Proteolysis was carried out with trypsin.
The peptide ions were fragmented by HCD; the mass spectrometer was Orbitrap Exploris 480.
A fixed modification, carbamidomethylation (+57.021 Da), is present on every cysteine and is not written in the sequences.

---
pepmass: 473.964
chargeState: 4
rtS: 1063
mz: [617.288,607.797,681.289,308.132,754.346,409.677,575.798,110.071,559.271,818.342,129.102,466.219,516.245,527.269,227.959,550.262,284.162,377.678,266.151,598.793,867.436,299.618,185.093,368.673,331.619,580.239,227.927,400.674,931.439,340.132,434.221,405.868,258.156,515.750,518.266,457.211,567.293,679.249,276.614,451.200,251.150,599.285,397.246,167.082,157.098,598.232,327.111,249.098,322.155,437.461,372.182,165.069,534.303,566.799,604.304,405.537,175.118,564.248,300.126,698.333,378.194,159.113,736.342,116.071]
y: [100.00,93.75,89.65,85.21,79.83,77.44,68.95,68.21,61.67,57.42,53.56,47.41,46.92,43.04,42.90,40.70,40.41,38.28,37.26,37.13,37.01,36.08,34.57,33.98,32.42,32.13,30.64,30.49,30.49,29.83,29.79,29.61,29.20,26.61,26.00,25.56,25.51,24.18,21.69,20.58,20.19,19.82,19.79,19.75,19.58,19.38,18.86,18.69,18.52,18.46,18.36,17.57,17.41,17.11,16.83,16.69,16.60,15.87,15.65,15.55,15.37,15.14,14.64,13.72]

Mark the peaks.
175.12 y1 | 322.16 y2 | 451.20 y3 | 580.24 y4 | 681.29 y5 | 818.34 y6 | 409.68 y6++ | 931.44 y7 | 466.22 y7++ | 515.75 y8++ | 559.27 y9++ | 607.80 y10++ | 405.54 y10+++ | 679.25 b5 | 340.13 b5++ | 258.16 y2-CH4SO | 516.25 y4-CH4SO | 617.29 y5-CH4SO | 754.35 y6-CH4SO | 377.68 y6-CH4SO++ | 400.67 y6-H2O++ | 867.44 y7-CH4SO | 434.22 y7-CH4SO++ | 457.21 y7-H2O++ | 527.27 y9-CH4SO++ | 550.26 y9-H2O++ | 575.80 y10-CH4SO++ | 598.79 y10-H2O++ | 599.29 y10-NH3++ | 331.62 b5-NH3++ | 157.10 PS-CO internal | 167.08 PS-H2O internal | 185.09 PS internal | 251.15 LH internal | 266.15 PSV-H2O internal | 284.16 PSV internal | 397.25 PSVL internal | 534.30 PSVLH internal | 110.07 imm. H

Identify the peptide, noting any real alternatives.
1. M[Oxidation]CKQDPSVLHTEEM[Oxidation]R 0.99

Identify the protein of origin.
Hsc70-interacting protein (ST13, A0A0P6JH57, Heterocephalus glaber), residues 15 to 29; number of other genes with the same peptide: 1.

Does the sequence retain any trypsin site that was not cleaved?
1, on the C-terminal side of K3.

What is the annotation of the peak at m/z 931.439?
m/z 931.439, ion y7, the last 7 residues (LHTEEMR), charge 1+.

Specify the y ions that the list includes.
y1, y2, y3, y4, y5, y6, y7, y8, y9 and y10.